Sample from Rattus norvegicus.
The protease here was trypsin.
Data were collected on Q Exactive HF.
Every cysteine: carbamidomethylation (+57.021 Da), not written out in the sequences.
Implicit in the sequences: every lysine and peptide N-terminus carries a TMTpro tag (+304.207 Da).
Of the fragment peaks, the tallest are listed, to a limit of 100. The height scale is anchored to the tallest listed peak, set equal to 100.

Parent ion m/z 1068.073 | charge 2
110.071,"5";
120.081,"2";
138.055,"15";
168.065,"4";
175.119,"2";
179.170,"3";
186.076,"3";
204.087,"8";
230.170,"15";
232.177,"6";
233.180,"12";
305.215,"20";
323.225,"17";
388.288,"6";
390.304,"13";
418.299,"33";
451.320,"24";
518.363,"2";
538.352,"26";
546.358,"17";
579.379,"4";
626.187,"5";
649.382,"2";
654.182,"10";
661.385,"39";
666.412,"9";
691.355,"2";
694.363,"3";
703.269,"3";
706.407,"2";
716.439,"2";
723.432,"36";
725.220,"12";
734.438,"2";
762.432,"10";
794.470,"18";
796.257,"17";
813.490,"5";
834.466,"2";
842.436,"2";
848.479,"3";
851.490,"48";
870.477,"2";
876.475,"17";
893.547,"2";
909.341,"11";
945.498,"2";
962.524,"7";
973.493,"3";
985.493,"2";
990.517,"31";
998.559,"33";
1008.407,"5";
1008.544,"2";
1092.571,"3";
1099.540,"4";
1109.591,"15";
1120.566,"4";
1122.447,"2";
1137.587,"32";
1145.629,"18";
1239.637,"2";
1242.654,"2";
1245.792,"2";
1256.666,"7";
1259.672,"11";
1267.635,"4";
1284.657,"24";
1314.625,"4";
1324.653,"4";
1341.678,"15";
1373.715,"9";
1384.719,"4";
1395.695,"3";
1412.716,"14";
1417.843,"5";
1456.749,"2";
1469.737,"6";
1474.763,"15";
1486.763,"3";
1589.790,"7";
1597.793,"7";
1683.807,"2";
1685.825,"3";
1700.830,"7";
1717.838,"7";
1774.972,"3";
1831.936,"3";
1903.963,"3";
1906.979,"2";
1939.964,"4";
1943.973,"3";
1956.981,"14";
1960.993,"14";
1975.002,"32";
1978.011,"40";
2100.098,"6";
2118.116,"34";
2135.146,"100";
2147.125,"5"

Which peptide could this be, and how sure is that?
1. LQDTNNFFGAGQSK (confidence 99%)

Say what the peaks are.
2135.146 is precursor, 851.490 is y6, 661.385 is b3, 723.432 is y4, 418.299 is b1, 998.559 is y7, 1137.587 is b7, 990.517 is b6, 538.352 is y2, 451.320 is y1, 1284.657 is b8, 305.215 is whole tag, 794.470 is y5, 1145.629 is y8, 876.475 is b5, 546.358 is b2, 1341.678 is b9, 1109.591 is a7, 1474.763 is y11, 1412.716 is b10, 390.304 is a1, 1259.672 is y9, 762.432 is b4, 666.412 is y3, 1373.715 is y10, 1597.793 is b12, 1256.666 is a8, 1700.830 is y13-NH3, 1717.838 is y13, 1589.790 is y12, 962.524 is a6, 1469.737 is b11, 1120.566 is b7-NH3, 1267.635 is b8-NH3, 1384.719 is a10, 1324.653 is b9-NH3, 848.479 is a5, 1395.695 is b10-NH3, 973.493 is b6-NH3, 1242.654 is y9-NH3, 706.407 is y4-NH3, 518.363 is a2, 834.466 is y6-NH3, 649.382 is y3-NH3, 120.081 is immonium F, 1456.749 is y11-H2O, 734.438 is a4

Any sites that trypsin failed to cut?
Missed sites: 0.

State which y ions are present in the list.
y1, y2, y3, y4, y5, y6, y7, y8, y9, y10, y11, y12 and y13.

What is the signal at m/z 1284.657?
Ion: b8. m/z: 1284.657. Corresponds to the first 8 residues (LQDTNNFF), charge 1+.